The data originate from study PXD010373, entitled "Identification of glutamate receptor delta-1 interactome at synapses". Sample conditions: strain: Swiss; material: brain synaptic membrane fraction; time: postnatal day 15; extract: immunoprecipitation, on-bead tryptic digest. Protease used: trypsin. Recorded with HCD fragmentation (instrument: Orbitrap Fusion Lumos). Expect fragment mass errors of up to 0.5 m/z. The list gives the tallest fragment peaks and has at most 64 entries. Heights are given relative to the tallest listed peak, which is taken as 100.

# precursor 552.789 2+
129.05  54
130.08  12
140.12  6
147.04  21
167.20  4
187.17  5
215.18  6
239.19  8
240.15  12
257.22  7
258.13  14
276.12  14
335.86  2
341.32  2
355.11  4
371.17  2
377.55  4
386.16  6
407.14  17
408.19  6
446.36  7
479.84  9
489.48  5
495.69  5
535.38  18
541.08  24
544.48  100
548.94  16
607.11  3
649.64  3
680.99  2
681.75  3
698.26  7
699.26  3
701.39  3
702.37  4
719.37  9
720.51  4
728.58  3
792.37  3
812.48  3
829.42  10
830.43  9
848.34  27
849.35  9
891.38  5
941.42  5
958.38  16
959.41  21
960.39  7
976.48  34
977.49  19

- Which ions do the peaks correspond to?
  129.05: y1-18; 147.04: y1; 239.19: b2-18; 240.15: b2-17; 257.22: b2; 258.13: y2-18; 276.12: y2; 386.16: b3; 407.14: y3; 408.19: y3 M+1; 479.84: b8^2 or y8-18^2; 698.26: b6; 699.26: b6 M+1; 701.39: y6-18; 702.37: y6-17; 719.37: y6; 720.51: y6 M+1; 812.48: b7-17; 829.42: b7; 848.34: y7; 849.35: y7 M+1; 941.42: b8-17; 958.38: b8; 959.41: y8-17; 960.39: y8-17 M+1; 976.48: y8; 977.49: y8 M+1

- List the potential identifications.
  1) KQEQALMEK - very strong